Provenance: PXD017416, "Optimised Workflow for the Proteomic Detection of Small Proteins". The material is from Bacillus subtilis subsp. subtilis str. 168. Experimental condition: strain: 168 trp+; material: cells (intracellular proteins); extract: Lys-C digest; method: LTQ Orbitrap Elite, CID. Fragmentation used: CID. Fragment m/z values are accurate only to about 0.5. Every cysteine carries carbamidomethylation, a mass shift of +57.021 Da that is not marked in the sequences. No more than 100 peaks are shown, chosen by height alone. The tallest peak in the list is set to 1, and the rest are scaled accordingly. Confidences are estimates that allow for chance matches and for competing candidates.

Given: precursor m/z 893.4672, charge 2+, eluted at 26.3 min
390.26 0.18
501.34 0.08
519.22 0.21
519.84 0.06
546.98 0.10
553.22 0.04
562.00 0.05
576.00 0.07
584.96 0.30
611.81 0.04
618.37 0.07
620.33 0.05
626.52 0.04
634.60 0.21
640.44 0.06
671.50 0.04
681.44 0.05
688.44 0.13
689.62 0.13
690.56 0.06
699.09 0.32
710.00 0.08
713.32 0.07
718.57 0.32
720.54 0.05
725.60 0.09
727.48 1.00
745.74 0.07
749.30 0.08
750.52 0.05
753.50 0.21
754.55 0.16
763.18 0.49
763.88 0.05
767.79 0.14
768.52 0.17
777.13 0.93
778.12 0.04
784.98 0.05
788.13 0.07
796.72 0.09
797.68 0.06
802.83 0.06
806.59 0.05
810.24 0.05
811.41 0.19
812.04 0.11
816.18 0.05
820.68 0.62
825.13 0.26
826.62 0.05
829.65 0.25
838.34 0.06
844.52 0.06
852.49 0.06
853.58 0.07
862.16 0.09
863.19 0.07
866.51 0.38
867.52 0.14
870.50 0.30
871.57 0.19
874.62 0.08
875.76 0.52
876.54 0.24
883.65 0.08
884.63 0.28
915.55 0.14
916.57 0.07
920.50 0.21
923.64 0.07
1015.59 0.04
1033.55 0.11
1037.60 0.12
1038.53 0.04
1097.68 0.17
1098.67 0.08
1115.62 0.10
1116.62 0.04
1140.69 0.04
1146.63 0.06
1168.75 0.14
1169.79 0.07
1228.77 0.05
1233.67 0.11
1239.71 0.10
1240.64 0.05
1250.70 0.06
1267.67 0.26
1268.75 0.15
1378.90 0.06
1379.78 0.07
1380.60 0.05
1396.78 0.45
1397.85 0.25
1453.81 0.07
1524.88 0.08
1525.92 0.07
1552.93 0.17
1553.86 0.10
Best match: HGTTRSLLGNMVEGVSK [0.99]
Modifications: none | Elemental formula: C74H128N24O25S | Calculated mass: 1784.9203 Da | Intensity explained: 56% | Bond coverage: 14 of 16 | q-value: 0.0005 | Protein match: Large ribosomal subunit protein uL6 (rplF, P46898) | Protein positions: 66-82 | Neutral mass: 1784.920 Da | Order taken from the database: T3-R5
Peak assignments: y4 = 390.26 | y5-H2O = 501.34 | y5 = 519.22 | b5 = 553.22 | b11++ = 584.96 | y6 = 618.37 | b12++ = 634.60 | b6 = 640.44 | b13++ = 699.09 | b14++ = 727.48 | y7 = 749.30 | b7 = 753.50 | b15++ = 777.13 | y15++ = 796.72 | b16++ = 820.68 | y16++ = 825.13 | b8 = 866.51 | b8 isotope = 867.52 | precursor-H2O++ = 884.63 | y9 = 920.50 | b9 = 923.64 | y10-H2O = 1015.59 | y10 = 1033.55 | b10 = 1037.60 | b10 isotope = 1038.53 | y11 = 1146.63 | b11 = 1168.75 | b11 isotope = 1169.79 | y12 = 1233.67 | a12 = 1239.71 | b12-NH3 = 1250.70 | b12 = 1267.67 | b12 isotope = 1268.75 | b13-NH3 = 1379.78 | b13-NH3 isotope = 1380.60 | b13 = 1396.78 | b13 isotope = 1397.85 | b14 = 1453.81 | b15 = 1552.93 | b15 isotope = 1553.86